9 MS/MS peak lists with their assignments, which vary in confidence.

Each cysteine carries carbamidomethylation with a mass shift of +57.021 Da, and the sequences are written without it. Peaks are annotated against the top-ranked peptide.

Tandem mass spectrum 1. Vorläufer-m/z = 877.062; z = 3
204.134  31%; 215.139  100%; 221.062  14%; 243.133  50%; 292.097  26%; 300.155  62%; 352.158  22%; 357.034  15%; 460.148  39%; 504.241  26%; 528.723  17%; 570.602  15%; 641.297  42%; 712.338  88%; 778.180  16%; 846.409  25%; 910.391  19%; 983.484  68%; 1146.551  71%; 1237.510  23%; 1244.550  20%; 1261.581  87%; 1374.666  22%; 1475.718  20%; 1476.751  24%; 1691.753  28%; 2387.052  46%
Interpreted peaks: [(215.139, "a2"), (712.338, "y7"), (1261.581, "y12"), (1146.551, "y11"), (983.484, "y10"), (300.155, "b3"), (243.133, "b2"), (641.297, "y6"), (204.134, "y2"), (504.241, "y5"), (1374.666, "y13"), (1475.718, "y14"), (1244.550, "y12-NH3")]
Best hit: IEGAGM(+15.99)AFETETIDYGTIAHNADGK isolated at M+2
Assignment confidence: 90%

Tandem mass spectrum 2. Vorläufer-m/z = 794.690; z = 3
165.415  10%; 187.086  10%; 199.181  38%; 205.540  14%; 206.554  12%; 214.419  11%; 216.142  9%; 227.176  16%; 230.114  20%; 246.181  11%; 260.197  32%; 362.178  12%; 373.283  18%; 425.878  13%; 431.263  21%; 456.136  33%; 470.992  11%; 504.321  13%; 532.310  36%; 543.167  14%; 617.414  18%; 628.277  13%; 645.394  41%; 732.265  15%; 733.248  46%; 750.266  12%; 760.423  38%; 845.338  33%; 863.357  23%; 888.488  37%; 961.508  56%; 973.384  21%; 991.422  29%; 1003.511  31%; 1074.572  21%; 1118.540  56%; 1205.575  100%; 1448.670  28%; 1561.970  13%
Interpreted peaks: [(1205.575, "y12"), (1118.540, "y11"), (733.248, "b8-NH3"), (645.394, "y6"), (760.423, "y7"), (888.488, "y9"), (532.310, "y5"), (845.338, "b9-H2O"), (456.136, "b5-NH3"), (1003.511, "y10"), (991.422, "b11"), (1448.670, "y14"), (863.357, "b9"), (431.263, "y4"), (732.265, "b8-H2O"), (750.266, "b8"), (246.181, "y2")]
Best hit: QGN(+0.98)GDYGGIAGWSDDGADITNAVK
Assignment confidence: 98%

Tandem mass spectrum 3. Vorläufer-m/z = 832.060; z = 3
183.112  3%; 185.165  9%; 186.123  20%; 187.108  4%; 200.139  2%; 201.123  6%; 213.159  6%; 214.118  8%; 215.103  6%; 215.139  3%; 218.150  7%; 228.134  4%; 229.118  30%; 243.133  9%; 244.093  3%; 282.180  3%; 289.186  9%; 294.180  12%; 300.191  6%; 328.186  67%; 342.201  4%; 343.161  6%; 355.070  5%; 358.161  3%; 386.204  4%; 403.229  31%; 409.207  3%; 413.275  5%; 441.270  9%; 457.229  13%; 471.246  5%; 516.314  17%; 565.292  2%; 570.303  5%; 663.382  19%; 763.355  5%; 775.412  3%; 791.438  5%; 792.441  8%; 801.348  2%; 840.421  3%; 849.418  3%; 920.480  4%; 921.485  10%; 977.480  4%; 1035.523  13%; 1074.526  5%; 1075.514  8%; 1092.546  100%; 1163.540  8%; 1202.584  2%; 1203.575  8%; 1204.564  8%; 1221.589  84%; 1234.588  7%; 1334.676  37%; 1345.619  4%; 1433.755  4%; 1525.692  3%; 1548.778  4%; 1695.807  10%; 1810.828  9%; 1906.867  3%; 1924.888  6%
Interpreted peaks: [(186.123, "a2"), (294.180, "y2"), (1695.807, "y15"), (1810.828, "y16"), (214.118, "b2"), (1163.540, "y10"), (1234.588, "y11"), (1924.888, "y17"), (343.161, "b3"), (763.355, "y13++"), (1345.619, "y12-NH3"), (977.480, "y8"), (840.421, "y7"), (409.207, "y3"), (1906.867, "y17-H2O"), (1525.692, "y13"), (565.292, "y5")]
Best hit: NVENINN(+0.98)GLYQAGEHFQGVDFK
Assignment confidence: 95%

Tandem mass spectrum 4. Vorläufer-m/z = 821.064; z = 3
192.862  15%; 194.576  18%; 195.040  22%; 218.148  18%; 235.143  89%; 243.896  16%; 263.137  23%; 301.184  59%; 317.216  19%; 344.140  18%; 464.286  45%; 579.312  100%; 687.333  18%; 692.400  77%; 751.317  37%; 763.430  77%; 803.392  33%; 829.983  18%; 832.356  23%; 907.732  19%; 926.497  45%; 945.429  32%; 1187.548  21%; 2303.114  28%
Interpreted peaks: [(579.312, "y5"), (235.143, "a2"), (763.430, "y7"), (692.400, "y6"), (926.497, "y8"), (464.286, "y4"), (751.317, "b6"), (263.137, "b2"), (832.356, "b7-H2O"), (317.216, "y3"), (218.148, "y2")]
Best hit: VYTEEEVLANTGNDYALN(+0.98)FVAK
Assignment confidence: 90%

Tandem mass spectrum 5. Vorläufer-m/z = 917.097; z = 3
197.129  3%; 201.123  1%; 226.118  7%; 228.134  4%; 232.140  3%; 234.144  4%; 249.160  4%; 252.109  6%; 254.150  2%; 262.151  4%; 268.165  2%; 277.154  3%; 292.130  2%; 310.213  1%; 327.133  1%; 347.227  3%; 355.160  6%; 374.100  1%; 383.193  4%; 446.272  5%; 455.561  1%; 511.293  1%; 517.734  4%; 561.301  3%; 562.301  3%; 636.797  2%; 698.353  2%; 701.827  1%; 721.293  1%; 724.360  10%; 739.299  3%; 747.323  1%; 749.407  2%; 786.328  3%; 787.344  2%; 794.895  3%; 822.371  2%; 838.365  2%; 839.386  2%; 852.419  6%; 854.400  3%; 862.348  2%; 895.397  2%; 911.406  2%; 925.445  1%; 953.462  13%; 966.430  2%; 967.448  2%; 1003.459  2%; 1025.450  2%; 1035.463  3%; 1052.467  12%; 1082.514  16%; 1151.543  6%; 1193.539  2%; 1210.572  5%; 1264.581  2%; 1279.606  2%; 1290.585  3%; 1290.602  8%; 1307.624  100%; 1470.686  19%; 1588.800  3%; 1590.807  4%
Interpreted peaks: [(1307.624, "y11"), (1470.686, "y12"), (1082.514, "y9"), (953.462, "y8"), (1052.467, "b8"), (724.360, "y6"), (1290.602, "y11-NH3"), (226.118, "int(PQ)"), (1151.543, "b9"), (852.419, "y7"), (355.160, "int(PQE)"), (446.272, "y4"), (1210.572, "y10"), (228.134, "int(VQ)"), (249.160, "a2"), (232.140, "y2"), (561.301, "y5"), (277.154, "b2"), (292.130, "int(QY)"), (1279.606, "b10"), (911.406, "precursor-NH3+++"), (1193.539, "y10-NH3"), (822.371, "b6")]
Best hit: LYAQQW(+31.99)TEVQYPQETQYDLTGR
Assignment confidence: 85%
Lower-ranked matches: another sequence or form, probability 15%

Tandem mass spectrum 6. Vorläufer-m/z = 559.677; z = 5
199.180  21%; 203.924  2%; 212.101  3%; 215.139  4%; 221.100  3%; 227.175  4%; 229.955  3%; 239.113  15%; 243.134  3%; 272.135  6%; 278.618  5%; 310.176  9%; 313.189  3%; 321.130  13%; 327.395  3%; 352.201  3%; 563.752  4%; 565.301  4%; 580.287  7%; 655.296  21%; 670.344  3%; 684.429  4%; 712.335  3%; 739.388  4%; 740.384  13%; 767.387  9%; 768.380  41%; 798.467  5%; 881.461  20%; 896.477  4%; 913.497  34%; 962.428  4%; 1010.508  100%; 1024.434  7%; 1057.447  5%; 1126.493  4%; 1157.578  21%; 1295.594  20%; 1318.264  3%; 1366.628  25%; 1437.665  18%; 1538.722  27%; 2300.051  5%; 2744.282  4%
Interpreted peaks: [(1010.508, "b8"), (768.380, "b6"), (1538.722, "y14"), (1366.628, "y12"), (655.296, "b5"), (199.180, "int(LL-CO)"), (1157.578, "b9"), (1295.594, "y11"), (881.461, "b7"), (1437.665, "y13"), (239.113, "int(TH)"), (740.384, "a6"), (310.176, "y2"), (1024.434, "y8"), (272.135, "b2"), (278.618, "b4++"), (227.175, "int(LL)"), (215.139, "int(IT)"), (670.344, "b11-H2O++"), (243.134, "int(LE)"), (313.189, "int(AAGI)")]
Best hit: RDHM(+15.99)VLLEFVTAAGITHGM(+31.99)DELYK
Assignment confidence: 85%
Lower-ranked matches: another sequence or form, probability 15%

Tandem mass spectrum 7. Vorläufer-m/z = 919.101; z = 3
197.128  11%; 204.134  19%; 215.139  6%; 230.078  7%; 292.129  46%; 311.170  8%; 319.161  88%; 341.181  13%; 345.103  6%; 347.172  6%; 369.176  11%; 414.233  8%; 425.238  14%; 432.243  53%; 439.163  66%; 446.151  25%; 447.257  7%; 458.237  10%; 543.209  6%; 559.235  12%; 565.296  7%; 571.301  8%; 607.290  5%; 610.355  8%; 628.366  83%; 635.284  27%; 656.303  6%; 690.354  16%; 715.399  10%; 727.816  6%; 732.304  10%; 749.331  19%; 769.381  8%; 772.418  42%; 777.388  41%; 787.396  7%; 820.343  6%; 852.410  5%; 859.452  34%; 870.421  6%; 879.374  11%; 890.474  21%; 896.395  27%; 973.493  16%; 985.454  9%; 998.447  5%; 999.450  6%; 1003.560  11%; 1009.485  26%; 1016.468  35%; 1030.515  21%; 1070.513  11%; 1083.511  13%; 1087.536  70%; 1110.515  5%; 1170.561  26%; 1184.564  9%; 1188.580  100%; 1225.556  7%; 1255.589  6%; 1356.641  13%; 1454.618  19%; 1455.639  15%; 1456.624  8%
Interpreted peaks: [(1188.580, "y13"), (319.161, "y3"), (628.366, "y6"), (1087.536, "y12"), (439.163, "b4"), (432.243, "y4"), (292.129, "b3"), (772.418, "y8"), (859.452, "y9"), (635.284, "b6"), (896.395, "b8"), (1009.485, "b9"), (446.151, "int(TDND)"), (1030.515, "y11"), (204.134, "y2"), (1454.618, "b13"), (749.331, "b7"), (973.493, "y10"), (425.238, "int(PVLN(+0.98))"), (341.181, "int(GSPV)"), (1070.513, "y12-NH3"), (879.374, "b8-NH3"), (197.128, "int(PV)"), (715.399, "y7"), (732.304, "b7-NH3"), (458.237, "int(PVNF)"), (311.170, "int(PVN)"), (414.233, "y4-H2O"), (230.078, "int(DN)"), (1225.556, "b11"), (215.139, "int(LT)"), (345.103, "int(DND)"), (607.290, "a6")]
Best hit: AGYM(+15.99)PVNFLTDNDITGGNSGSPVLN(+0.98)GK
Assignment confidence: 99%

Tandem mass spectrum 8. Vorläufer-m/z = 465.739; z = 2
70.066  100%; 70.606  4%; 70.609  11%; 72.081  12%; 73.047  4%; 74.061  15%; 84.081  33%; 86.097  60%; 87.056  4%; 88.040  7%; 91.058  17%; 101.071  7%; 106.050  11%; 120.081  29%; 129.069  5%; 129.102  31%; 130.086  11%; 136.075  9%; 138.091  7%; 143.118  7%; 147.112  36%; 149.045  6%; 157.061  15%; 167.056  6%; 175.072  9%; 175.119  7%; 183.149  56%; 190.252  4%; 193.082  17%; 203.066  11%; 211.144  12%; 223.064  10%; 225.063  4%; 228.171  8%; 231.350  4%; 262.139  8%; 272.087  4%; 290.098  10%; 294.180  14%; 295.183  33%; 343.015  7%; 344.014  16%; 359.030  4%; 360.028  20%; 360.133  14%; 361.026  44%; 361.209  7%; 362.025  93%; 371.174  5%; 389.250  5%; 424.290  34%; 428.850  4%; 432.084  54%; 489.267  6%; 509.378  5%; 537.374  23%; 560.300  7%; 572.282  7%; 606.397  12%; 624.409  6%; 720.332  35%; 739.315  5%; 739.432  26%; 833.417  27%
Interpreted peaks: [(70.066, "imm. P"), (86.097, "imm. L/I"), (183.149, "a2"), (147.112, "y1"), (720.332, "y6"), (84.081, "imm. K-NH3"), (129.102, "y1-H2O"), (833.417, "y7"), (360.133, "int(CAQ)"), (72.081, "imm. V"), (211.144, "b2"), (130.086, "y1-NH3"), (262.139, "y2"), (361.209, "y3"), (560.300, "y5"), (88.040, "imm. D"), (101.071, "imm. Q"), (489.267, "y4"), (371.174, "b3")]
Best hit: PLCAQVDK
Assignment confidence: 99%

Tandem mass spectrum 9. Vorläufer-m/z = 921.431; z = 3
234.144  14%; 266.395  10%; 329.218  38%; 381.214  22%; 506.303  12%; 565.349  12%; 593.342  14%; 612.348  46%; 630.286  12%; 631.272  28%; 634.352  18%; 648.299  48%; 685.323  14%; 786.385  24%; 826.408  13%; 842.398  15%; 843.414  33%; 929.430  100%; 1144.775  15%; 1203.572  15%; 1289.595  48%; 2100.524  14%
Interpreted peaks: [(929.430, "y8"), (648.299, "b6"), (1289.595, "y12"), (631.272, "b6-NH3"), (381.214, "y3"), (842.398, "y7"), (234.144, "y2"), (630.286, "b6-H2O")]
Best hit: DAFSNLPADDNSLISSSVSGSW(+31.99)VFSK
Assignment confidence: 35%
Lower-ranked matches: another sequence or form, probability 65%

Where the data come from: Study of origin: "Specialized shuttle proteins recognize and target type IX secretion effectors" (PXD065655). The sample is from Flavobacterium johnsoniae. Protease: trypsin. Spectra were acquired on Q Exactive Plus. The software merged each recognised isotope cluster into one peak at charge 1.